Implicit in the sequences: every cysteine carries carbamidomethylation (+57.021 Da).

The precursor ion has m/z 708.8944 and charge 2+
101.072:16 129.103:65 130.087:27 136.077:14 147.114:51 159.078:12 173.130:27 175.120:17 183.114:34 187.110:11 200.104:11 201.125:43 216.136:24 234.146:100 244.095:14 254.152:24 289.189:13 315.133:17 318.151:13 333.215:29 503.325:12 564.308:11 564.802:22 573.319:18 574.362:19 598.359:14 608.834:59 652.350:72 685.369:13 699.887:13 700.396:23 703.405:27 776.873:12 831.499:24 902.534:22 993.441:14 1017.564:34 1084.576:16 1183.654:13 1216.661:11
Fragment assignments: y1+ +K 147.114, y2+ +S 234.146, y3+ +V 333.215, y5+ +GL 503.325, y6+ +A 574.362, y7+ +Q[Deamidated] 703.405, y8+ +K 831.499, y9+ +A 902.534, y10+ +D 1017.564, y11++ +Q 573.319, y12+ +A 1216.661, y12++ 608.834, y13++ +S 652.350, b2+ +IS 201.125, b11+ 1084.576, y1-H2O+ 129.103, y1-NH3+ 130.087, y2-H2O+ 216.136, y11-H2O++ 564.308, y11-NH3++ 564.802, b2-H2O+ 183.114, b3-H2O+ 254.152, a2+ 173.130, precursor-H2O++ 699.887, SA internal 159.078, VS internal 187.110, AQ internal 200.104, QD internal 244.095, AQD internal 315.133, immonium Q 101.072
Best match: ISAQDAKQ[Deamidated]AGLVSK
Confidence: 99%
Not ruled out: n/a
Modifications: deamidation on Q8
Formula: C60H105N17O22
Theoretical neutral mass: 1415.7620 Da
Explained intensity: 86%
Bond coverage: 12 of 13
Source protein: Enoyl-CoA hydratase, mitochondrial (ECHS1, P30084)
Residues: 198-211
Organism: Homo sapiens
Precursor neutral mass: 1415.774 Da
Order taken from the database: G10-L11

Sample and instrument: The sample under study is from Homo sapiens. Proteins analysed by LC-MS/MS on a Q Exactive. Sample details: method: Q Exactive, LC-MS/MS. For digestion, trypsin was used. Fragmented by HCD.